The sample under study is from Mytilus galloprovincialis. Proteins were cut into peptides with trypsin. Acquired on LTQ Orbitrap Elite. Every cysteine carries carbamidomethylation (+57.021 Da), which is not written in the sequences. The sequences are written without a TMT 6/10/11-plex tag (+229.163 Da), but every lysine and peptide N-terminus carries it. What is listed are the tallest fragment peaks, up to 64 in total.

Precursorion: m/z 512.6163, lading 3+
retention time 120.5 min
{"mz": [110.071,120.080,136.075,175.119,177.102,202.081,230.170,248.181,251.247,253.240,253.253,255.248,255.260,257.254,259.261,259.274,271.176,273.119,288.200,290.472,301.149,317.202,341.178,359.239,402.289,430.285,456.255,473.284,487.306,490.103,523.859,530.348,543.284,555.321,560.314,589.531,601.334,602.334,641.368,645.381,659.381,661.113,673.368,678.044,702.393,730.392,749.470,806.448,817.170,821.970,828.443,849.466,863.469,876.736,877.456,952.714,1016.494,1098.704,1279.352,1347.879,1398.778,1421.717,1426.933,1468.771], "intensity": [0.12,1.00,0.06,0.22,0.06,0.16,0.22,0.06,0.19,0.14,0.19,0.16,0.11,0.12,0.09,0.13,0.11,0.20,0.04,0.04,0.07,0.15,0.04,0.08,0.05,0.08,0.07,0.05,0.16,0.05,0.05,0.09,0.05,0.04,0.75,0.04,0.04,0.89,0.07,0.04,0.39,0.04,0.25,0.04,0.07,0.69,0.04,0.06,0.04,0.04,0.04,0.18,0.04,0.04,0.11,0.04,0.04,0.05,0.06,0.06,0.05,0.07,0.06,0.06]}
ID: SLGN[Deamidated]AGFVSNAIR, probability 99%
Modifications: deamidation on N4 | Elemental formula: C64[13C]4H111N18[15N]O21 | Intensity explained: 70% | Bond coverage: 12 of 12 | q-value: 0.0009
Peak labels:
ion	m/z
y1	175.119
y2	288.200
y3	359.239
y4	473.284
y5	560.314
y6	659.381
y7	806.448
y8	863.469
b1	317.202
b2	430.285
b3	487.306
b4	602.334
b5	673.368
b6	730.392
b7	877.456
y2-NH3	271.176
y4-NH3	456.255
y5-NH3	543.284
y6-H2O	641.368
a2	402.289
a6	702.393
a7	849.466
int(SN)	202.081
int(SNA)	273.119
int(VSN)	301.149
immonium F	120.080
tag ion	230.170